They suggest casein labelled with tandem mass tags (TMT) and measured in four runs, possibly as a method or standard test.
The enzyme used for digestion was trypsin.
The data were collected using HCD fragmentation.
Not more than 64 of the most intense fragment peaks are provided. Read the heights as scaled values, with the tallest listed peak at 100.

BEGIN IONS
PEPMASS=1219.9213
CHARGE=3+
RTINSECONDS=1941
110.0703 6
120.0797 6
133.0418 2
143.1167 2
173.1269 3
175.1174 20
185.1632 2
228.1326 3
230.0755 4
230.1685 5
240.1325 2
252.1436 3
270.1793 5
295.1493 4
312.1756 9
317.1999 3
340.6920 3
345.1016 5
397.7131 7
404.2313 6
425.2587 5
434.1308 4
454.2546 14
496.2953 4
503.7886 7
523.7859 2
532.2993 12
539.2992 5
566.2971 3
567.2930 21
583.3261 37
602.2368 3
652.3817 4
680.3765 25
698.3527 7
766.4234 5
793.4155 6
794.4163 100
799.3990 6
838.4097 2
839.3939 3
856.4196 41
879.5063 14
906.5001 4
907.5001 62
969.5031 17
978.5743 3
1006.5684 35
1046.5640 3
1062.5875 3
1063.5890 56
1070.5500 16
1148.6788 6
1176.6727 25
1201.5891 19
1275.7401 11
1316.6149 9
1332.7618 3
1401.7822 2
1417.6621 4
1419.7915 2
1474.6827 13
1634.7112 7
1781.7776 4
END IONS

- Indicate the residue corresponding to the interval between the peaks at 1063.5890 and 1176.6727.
  Gap 113.0837: leucine or isoleucine (L/I), residue mass 113.0841.

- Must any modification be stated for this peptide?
  Yes. To be listed: a TMT 6/10/11-plex tag on the N-terminus and carbamidomethylation on C18.

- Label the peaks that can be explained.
  110.0703 (immonium H), 120.0797 (immonium F), 133.0418 (immonium C(cam)), 175.1174 (y1), 228.1326 (internal LN), 230.0755 (internal DN), 230.1685 (cleaved tag), 270.1793 (internal IVG), 295.1493 (y2-NH3), 312.1756 (y2), 317.1999 (b1), 345.1016 (internal DND), 404.2313 (b2), 425.2587 (y3), 434.1308 (internal C[Carbamidomethyl]GTD), 496.2953 (y4), 539.2992 (a3), 566.2971 (y5-NH3), 567.2930 (b3), 583.3261 (y5), 652.3817 (a4), 680.3765 (b4), 698.3527 (y6), 766.4234 (a5), 794.4163 (b5), 799.3990 (y7), 838.4097 (y8-H2O), 839.3939 (y8-NH3), 856.4196 (y8), 879.5063 (a6), 907.5001 (b6), 969.5031 (y9), 978.5743 (a7), 1006.5684 (b7), 1046.5640 (b8-NH3), 1063.5890 (b8), 1070.5500 (y10), 1148.6788 (a9), 1176.6727 (b9), 1201.5891 (y11), 1275.7401 (b10), 1316.6149 (y12), 1332.7618 (b11), 1401.7822 (b12-H2O), 1417.6621 (y13), 1419.7915 (b12), 1474.6827 (y14), 1634.7112 (y15), 1781.7776 (y16)

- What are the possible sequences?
  [TMT6plex]-SSYLNIVGLVGSIDNDFC[Carbamidomethyl]GTDMTIGTDSALHR, probability 0.99

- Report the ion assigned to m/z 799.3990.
  m/z 799.3990 is assigned as y7, that is, the last 7 residues (TDSALHR), charge 1+.

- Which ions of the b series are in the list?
  b1, b2, b3, b4, b5, b6, b7, b8, b9, b10, b11 and b12.

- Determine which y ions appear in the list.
  y1, y2, y3, y4, y5, y6, y7, y8, y9, y10, y11, y12, y13, y14, y15 and y16.

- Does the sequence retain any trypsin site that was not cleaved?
  No site was missed.